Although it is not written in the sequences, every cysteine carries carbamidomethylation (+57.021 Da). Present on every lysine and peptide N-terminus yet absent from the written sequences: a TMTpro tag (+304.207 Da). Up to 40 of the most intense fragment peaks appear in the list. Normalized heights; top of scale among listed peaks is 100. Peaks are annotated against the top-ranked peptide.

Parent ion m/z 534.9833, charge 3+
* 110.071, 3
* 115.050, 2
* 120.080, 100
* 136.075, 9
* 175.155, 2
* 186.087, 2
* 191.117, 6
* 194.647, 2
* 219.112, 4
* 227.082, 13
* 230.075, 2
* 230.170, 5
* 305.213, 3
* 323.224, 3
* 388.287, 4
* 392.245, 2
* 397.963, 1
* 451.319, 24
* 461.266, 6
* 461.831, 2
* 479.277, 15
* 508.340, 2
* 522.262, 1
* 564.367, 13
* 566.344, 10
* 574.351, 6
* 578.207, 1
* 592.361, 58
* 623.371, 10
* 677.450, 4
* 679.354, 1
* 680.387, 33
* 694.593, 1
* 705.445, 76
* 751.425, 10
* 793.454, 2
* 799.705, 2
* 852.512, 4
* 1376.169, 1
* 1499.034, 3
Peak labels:
y1 +K: 451.319
y2 +D: 566.344
y3 +G: 623.371
y4 +G: 680.387
y5 +A: 751.425
b1 +S: 392.245
b2 +S: 479.277
b3 +I: 592.361
b4 +I: 705.445
b5 +F: 852.512
b2-H2O: 461.266
b3-H2O: 574.351
a3: 564.367
a4: 677.450
int. GG: 115.050
int. AGG: 186.087
int. FA-CO: 191.117
int. FA: 219.112
int. GGD: 230.075
F immonium: 120.080
tag ion: 305.213
Peptide candidates:
1. SSIIFAGGDK (99%)
Molecular formula: C60[13C]14H121N13[15N]4O21; Share of listed intensity explained: 87%; Cleavages seen: 9 of 9; Residues the ladder does not order: none

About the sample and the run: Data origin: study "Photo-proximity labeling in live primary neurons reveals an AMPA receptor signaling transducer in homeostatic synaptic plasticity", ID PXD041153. Source organism: Rattus norvegicus. Conditions of this sample: material: primary neurons. Protein cleavage by trypsin. The mass spectrometer was Orbitrap Exploris 480. The peak lists were processed by MaxQuant, which moves fragments of known charge to their 1+ m/z.